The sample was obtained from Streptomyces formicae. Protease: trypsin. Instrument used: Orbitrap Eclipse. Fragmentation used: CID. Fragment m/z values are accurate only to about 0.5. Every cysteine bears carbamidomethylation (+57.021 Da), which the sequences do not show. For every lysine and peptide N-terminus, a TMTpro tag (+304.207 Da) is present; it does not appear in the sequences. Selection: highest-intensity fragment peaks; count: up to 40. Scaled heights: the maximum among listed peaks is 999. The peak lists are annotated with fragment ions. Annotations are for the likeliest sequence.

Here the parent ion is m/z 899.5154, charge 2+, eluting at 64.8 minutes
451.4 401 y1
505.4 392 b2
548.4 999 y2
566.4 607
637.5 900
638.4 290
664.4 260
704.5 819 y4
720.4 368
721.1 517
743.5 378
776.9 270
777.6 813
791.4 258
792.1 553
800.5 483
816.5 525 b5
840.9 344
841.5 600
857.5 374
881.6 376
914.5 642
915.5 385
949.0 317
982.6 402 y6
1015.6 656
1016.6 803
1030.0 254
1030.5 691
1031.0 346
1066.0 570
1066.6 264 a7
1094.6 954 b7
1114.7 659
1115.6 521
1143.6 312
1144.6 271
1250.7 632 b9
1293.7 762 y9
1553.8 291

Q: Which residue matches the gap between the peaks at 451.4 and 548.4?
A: For a gap of 97.0, the match is proline (P), with residue mass 97.1.

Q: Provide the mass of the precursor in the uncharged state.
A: 1797.016 Da, i.e. (m/z − 1.00728) × 2.

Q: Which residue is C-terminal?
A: K = lysine.

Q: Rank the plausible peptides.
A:
1) TVPVDYDGVPK (near certain, 99%)